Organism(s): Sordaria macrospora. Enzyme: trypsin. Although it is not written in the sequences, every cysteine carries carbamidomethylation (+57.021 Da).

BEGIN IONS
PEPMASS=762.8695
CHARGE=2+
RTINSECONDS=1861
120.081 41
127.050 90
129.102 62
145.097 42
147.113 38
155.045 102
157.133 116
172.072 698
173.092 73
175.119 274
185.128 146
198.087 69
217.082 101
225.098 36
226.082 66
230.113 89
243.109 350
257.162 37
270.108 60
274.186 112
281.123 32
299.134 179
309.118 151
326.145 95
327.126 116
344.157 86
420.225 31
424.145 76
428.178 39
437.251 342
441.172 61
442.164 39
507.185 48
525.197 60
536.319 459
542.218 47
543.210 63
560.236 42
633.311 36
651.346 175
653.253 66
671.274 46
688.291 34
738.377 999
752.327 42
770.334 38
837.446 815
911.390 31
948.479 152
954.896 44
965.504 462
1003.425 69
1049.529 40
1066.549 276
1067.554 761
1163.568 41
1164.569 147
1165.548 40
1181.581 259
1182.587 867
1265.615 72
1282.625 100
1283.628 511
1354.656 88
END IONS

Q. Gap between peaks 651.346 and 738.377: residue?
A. Between the peaks lies a gap of 87.031, matching serine (S), for which the residue mass is 87.032.

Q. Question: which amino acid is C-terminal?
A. R, that is, arginine.

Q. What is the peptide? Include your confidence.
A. GNATDTQVSDVYVR, 0.99

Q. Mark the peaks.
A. internal AT-CO (145.097), b2-NH3+ (155.045), b2+ (172.072), internal AT (173.092), y1+ (175.119), internal TD (217.082), b3-H2O+ (225.098), b3-NH3+ (226.082), internal TQ (230.113), b3+ (243.109), y2-NH3+ (257.162), y2+ (274.186), b4-H2O+ (326.145), b4-NH3+ (327.126), b4+ (344.157), y3-NH3+ (420.225), y3+ (437.251), b5-H2O+ (441.172), y4+ (536.319), b6-H2O+ (542.218), b6+ (560.236), y5+ (651.346), b7+ (688.291), y6+ (738.377), b8-NH3+ (770.334), y7+ (837.446), y8-NH3+ (948.479), y8+ (965.504), y9-NH3+ (1049.529), y9+ (1066.549), y10-H2O+ (1163.568), y10+ (1181.581), y11+ (1282.625)

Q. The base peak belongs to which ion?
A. m/z: 738.377 | Ion: y6+ | Description: the last 6 residues (SDVYVR), charge 1+

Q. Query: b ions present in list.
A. b2, b3, b4, b6 and b7.

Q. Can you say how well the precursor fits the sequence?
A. Compared with the calculated m/z (762.8681), the error amounts to +1.9 ppm.

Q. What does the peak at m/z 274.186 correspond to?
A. m/z: 274.186 | Ion: y2+ | Description: the last 2 residues (VR), charge 1+